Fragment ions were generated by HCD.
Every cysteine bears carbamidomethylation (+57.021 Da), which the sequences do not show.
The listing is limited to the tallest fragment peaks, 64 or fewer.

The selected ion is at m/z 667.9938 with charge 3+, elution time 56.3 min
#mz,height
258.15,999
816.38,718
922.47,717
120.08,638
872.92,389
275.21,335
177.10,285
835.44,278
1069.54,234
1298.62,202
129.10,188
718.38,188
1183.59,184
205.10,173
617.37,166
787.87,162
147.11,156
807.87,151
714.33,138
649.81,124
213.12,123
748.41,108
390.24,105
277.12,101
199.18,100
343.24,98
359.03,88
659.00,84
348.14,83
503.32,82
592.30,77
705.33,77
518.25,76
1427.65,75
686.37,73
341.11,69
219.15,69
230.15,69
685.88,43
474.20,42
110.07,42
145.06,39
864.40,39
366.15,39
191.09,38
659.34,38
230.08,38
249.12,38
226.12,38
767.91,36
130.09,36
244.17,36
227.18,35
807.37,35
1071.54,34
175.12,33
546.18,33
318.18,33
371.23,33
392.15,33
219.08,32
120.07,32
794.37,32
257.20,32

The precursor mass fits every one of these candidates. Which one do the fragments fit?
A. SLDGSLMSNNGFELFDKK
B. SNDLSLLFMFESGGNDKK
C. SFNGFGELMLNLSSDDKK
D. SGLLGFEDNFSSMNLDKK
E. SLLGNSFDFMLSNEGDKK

D; SGLLGFEDNFSSMNLDKK. Matched b and y ions stand at 4 for A, 3 for B, 4 for C, 21 for D and 5 for E.

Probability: 99%
Explained peaks: {"258.15": "b3", "816.38": "y14++", "922.47": "y8", "120.08": "immonium F", "872.92": "y15++", "275.21": "y2", "177.10": "internal GF-CO", "835.44": "y7", "1069.54": "y9", "1298.62": "y11", "129.10": "y1-H2O", "1183.59": "y10", "205.10": "internal GF", "617.37": "y5", "787.87": "y13++", "147.11": "y1", "807.87": "y14-NH3++", "714.33": "y12++", "649.81": "y11++", "748.41": "y6", "390.24": "y3", "277.12": "internal FE", "199.18": "internal LL-CO", "343.24": "a4", "503.32": "y4", "592.30": "y10++", "705.33": "y12-H2O++", "1427.65": "y12", "230.15": "a3", "474.20": "internal MNLD", "145.06": "b2", "864.40": "y15-NH3++", "191.09": "internal SM-CO", "230.08": "internal DN", "249.12": "internal FE-CO", "130.09": "y1-NH3", "227.18": "internal LL", "807.37": "y14-H2O++", "318.18": "internal LGF", "371.23": "b4", "392.15": "internal FED", "219.08": "internal SM", "257.20": "y2-H2O"}